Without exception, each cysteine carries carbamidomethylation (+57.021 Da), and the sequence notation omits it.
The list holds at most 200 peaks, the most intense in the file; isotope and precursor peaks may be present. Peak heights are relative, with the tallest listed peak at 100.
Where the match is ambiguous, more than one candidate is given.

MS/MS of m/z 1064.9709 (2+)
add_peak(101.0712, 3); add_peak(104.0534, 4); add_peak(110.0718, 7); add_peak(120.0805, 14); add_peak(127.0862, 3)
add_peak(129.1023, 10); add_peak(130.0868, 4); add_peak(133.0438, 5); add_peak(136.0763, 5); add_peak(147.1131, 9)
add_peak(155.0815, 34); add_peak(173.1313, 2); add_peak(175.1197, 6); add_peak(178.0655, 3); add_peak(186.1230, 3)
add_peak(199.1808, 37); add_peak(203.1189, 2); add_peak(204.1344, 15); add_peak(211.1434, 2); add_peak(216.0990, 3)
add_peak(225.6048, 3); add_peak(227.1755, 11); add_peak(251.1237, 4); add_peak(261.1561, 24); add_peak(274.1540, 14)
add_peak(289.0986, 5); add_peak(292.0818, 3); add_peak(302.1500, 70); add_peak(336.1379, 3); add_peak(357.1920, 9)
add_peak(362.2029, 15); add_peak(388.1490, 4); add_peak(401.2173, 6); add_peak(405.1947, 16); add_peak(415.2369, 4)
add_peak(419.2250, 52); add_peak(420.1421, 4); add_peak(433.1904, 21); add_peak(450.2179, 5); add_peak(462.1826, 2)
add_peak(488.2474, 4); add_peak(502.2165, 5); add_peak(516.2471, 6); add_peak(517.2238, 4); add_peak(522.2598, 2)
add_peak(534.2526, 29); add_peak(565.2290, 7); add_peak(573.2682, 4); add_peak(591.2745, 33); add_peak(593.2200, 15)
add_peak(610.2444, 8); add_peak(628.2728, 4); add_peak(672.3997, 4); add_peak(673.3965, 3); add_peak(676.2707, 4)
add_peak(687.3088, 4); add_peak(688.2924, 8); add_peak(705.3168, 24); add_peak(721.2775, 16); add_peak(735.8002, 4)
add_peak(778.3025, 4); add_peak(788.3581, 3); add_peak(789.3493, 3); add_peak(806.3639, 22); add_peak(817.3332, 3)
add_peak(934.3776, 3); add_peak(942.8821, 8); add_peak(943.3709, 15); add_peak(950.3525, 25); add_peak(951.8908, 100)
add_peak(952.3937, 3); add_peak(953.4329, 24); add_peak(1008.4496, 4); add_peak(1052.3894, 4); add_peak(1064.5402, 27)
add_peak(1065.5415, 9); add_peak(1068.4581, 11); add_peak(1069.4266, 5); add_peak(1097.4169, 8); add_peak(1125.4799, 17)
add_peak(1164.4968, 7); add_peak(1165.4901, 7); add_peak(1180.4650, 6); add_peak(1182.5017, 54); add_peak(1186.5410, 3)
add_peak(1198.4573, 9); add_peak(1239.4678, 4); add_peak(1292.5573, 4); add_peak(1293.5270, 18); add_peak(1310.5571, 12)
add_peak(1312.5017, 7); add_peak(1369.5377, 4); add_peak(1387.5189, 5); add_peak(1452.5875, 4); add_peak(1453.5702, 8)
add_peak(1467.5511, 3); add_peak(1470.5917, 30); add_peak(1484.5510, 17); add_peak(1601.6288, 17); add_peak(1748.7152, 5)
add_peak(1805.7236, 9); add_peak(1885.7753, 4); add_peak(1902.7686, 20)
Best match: IIPGFMCQGGDFTNGN(+0.98)GTGGK
Certainty: almost certain
PTMs: deamidation on N16 | Chemical formula: C90H137N25O31S2 | Precursor error: -3.8 ppm | Explained intensity: 76% | Backbone bonds with an ion: 19 of 20 | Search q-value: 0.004 | Order not fixed by the main ion series: none
Peak labels: 951.89 = y19++; 302.15 = internal PGF; 1182.50 = y13; 419.23 = y5; 199.18 = a2; 155.08 = internal PG; 591.27 = y7; 1470.59 = y15; 534.25 = y6; 953.43 = y10; 261.16 = y3; 705.32 = y8; 806.36 = y9; 433.19 = internal PGFM; 1902.77 = y19; 1293.53 = y14-NH3; 1601.63 = y16; 1125.48 = y12; 721.28 = internal PGFMCQ; 593.22 = internal PGFMC; 362.20 = y4; 204.13 = y2; 943.37 = y19-NH3++; 120.08 = imm(F); 1310.56 = y14; 1068.46 = y11; 227.18 = b2; 129.10 = y1-H2O; 1805.72 = y18; 147.11 = y1; 688.29 = y8-NH3; 942.88 = y19-H2O++; 1453.57 = y15-NH3; 1164.50 = y13-H2O; 1165.49 = y13-H2O M+1; 401.22 = y5-H2O; 289.10 = internal CQ; 133.04 = imm(C(cam)); 1748.72 = y17; 573.27 = y7-H2O; 130.09 = y1-NH3; 1292.56 = y14-H2O; 104.05 = imm(M); 415.24 = internal IPGF; 687.31 = y8-H2O; 735.80 = y15++; 1452.59 = y15-H2O; 517.22 = y6-NH3; 388.15 = internal TNGN(+0.98); 216.10 = internal TN; 336.14 = internal GFM; 101.07 = imm(Q); 788.36 = y9-H2O; 952.39 = y19++ M+1; 186.12 = y2-H2O; 127.09 = internal PG-CO; 211.14 = internal IP

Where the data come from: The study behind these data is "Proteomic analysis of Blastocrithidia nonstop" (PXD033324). Conditions of this sample: organism: Blastocrithidia nonstop; strain: p57; material: cells; extract: tryptic peptides (FASP). Protease for the digest: trypsin. Peptides were fragmented with HCD and the spectra were recorded on LTQ Orbitrap Elite.